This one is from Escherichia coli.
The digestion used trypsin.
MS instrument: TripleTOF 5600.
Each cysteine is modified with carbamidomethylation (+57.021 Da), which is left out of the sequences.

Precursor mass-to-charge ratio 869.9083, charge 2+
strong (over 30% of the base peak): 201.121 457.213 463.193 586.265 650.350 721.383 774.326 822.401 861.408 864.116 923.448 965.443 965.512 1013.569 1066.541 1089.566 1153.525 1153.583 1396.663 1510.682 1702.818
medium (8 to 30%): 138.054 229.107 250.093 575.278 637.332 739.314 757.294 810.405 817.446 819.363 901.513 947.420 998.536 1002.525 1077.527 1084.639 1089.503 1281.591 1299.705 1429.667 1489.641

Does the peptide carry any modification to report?
Yes. To be listed: oxidation on M9.

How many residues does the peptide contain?
15 amino acid residues.

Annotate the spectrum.
650.350 -> y5 | 721.383 -> y6 | 1066.541 -> y9 | 1396.663 -> y12 | 1510.682 -> y13 | 457.213 -> b4 | 774.326 -> b7 | 1002.525 -> y9-64 | 757.294 -> b7-17 | 201.121 -> a2

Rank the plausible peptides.
DLNNESTPM[Oxidation]AFENIK (very high)

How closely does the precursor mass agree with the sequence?
The m/z calculates to 869.9013, so the error is +8.1 ppm.